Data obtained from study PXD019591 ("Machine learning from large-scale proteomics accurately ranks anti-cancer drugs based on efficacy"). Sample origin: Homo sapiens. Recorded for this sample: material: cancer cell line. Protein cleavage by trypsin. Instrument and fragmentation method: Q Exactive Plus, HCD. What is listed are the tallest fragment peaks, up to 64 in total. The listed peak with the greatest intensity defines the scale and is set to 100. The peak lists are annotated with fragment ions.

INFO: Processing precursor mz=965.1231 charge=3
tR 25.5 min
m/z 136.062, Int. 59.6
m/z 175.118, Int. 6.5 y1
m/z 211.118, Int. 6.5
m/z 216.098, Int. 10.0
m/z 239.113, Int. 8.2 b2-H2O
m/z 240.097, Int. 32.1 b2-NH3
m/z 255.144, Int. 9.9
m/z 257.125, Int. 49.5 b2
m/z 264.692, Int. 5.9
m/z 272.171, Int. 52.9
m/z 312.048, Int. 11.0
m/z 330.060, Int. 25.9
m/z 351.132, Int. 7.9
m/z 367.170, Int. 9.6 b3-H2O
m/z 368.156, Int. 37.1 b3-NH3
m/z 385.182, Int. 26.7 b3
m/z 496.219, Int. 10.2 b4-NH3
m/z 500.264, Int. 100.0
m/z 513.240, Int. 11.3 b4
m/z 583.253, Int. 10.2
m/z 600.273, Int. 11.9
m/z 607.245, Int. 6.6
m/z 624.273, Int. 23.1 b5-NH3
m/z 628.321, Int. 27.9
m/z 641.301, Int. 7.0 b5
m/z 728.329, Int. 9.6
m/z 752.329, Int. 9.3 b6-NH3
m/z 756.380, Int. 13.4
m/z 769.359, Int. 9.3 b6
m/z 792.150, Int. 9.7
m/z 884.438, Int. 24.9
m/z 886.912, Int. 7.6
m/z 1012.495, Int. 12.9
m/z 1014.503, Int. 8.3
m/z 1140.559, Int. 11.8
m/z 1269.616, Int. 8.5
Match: QQQQQQQQQQQQQQQQQQYHIR
Confidence: 0.90
Mods: none
Chemical formula: C117H185N45O42
Monoisotopic mass: 2892.3724 Da
Mass error: -8.6 ppm
Bond coverage: 6 of 21
From protein: Mediator of RNA polymerase II transcription subunit 12 (MED12, Q93074)
Protein's organism: Homo sapiens
Precursor neutral mass: 2892.347 Da